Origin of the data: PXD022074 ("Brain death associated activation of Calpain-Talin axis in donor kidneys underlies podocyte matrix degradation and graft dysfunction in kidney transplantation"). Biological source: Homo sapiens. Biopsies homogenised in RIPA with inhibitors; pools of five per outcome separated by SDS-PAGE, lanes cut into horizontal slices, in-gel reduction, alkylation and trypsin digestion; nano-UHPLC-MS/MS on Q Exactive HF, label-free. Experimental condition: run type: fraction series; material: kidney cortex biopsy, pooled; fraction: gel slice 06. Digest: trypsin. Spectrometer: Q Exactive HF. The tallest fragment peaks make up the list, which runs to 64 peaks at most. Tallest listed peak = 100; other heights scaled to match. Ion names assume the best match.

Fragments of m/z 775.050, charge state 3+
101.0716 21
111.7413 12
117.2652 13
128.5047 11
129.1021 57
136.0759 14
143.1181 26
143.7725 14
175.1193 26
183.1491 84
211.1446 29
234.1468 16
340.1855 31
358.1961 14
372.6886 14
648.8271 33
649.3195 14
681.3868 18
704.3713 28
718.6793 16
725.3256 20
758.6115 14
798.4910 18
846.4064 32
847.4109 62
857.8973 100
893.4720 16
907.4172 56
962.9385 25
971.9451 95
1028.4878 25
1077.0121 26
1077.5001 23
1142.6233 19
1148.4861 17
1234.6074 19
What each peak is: a2 = 143.1181; y1 = 175.1193; LP-CO internal = 183.1491; LP internal = 211.1446; PLE internal = 340.1855; y11²⁺ = 648.8271; y7 = 798.4910; y15²⁺ = 857.8973; y16²⁺ = 907.4172; y17-H2O²⁺ = 962.9385; y17²⁺ = 971.9451; y18²⁺ = 1028.4878; y19²⁺ = 1077.0121
ID: GLPLEVSSEDHMDDGSPIRLR - probable, 90%
Theoretical neutral mass: 2322.1274 Da; Protein match: 5-oxoprolinase (OPLAH, O14841); Protein positions: 979-999; Organism: Homo sapiens; Measured neutral mass: 2322.128 Da